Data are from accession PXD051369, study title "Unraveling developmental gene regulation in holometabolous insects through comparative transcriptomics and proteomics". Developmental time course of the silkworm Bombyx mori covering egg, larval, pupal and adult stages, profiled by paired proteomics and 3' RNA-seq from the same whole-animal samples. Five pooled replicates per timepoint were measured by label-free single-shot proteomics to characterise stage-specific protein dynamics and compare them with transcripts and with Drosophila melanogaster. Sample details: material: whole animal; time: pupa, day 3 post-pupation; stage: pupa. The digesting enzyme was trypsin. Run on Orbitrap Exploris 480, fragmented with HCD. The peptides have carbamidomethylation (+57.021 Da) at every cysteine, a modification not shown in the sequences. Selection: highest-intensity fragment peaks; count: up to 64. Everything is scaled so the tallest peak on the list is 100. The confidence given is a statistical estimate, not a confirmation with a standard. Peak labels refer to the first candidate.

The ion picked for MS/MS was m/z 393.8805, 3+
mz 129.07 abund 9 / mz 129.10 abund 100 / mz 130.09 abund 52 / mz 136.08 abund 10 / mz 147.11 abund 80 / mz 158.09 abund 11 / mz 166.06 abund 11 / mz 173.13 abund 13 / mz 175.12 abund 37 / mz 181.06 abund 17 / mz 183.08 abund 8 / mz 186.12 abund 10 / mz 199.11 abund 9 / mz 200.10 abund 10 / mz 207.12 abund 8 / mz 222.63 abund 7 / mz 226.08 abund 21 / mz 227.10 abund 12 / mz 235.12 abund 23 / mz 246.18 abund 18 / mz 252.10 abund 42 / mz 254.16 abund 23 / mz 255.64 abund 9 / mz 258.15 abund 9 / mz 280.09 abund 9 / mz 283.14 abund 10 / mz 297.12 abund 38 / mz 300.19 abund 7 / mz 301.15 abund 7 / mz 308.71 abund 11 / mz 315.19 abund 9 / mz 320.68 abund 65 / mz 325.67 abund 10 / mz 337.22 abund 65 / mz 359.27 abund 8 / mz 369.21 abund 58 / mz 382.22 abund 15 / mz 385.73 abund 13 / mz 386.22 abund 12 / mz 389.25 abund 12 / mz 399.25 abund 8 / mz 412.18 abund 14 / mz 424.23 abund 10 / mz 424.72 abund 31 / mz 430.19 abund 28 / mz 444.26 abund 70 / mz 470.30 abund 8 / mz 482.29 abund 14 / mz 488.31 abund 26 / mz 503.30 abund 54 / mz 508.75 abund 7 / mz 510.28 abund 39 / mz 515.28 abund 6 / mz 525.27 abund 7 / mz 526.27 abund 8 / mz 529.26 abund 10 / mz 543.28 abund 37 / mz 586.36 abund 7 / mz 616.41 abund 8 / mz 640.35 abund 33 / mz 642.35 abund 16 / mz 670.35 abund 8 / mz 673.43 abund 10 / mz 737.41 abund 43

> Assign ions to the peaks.
  175.12 y1
  444.26 y4
  222.63 y4^2
  670.35 y6
  254.16 b2
  382.22 b3
  510.28 b4
  255.64 b4^2
  158.09 y1-NH3
  482.29 a4

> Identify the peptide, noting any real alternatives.
RPQQPEPATR - probable
Likely interfering peptide: DGKEIVK (2+, m/z 394.73): y1 147.11, y2 246.18, b3 301.15, y3 359.27, b4 430.19, y4 488.31, b5 543.28, y5 616.41, b6 642.35